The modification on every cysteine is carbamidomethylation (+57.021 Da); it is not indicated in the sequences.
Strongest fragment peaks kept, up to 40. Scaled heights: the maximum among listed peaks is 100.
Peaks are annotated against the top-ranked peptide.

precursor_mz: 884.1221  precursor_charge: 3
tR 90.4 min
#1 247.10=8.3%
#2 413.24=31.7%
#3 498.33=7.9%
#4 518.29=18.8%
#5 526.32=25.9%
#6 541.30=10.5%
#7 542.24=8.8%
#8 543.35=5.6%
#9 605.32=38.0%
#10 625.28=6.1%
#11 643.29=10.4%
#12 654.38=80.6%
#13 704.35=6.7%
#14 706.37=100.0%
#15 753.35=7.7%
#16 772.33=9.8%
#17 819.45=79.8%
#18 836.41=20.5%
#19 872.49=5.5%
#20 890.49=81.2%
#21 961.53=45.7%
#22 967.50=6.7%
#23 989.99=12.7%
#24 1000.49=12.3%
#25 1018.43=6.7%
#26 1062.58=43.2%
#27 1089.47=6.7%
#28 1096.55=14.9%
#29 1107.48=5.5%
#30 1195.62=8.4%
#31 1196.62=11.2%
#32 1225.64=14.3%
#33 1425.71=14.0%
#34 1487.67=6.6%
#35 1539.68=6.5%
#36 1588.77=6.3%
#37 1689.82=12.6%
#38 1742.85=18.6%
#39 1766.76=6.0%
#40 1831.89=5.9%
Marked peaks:
- 518.29: y4
- 605.32: y5 +S
- 706.37: y6 +T
- 819.45: y7 +I
- 890.49: y8 +A
- 961.53: y9 +A
- 1062.58: y10 +T
- 1225.64: y11 +Y
- 413.24: b4
- 526.32: b5 +I
- 654.38: b6 +Q
- 967.50: b9 +PTD
- 1096.55: b10 +E
- 1195.62: b11 +V
- 1425.71: b13 +TE
- 1588.77: b14 +Y
- 1689.82: b15 +T
- 1831.89: b17 +AA
- 872.49: y8-H2O
- 989.99: y18-H2O(2+)
- 1742.85: b16-H2O
- 498.33: a5
- 643.29: int PTDEVT
- 1196.62: b11 isotope
Sequence: LAVEIQPTDEVTEYTAAITSETLR (0.99)
Modified residues: none
Theoretical neutral mass: 2649.3385 Da
Intensity explained: 84%
Bond coverage: 14 of 23
Protein: Apolipoprotein B (APOB, A0A673Z788)
Position in protein: 980-1003
Neutral mass: 2649.344 Da
Order taken from the database: L1-E4, P7-D9, T12-E13, E21-R24

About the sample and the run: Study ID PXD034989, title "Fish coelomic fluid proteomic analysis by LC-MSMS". The sample was digested using trypsin. The experiment used timsTOF Pro as its mass spectrometer.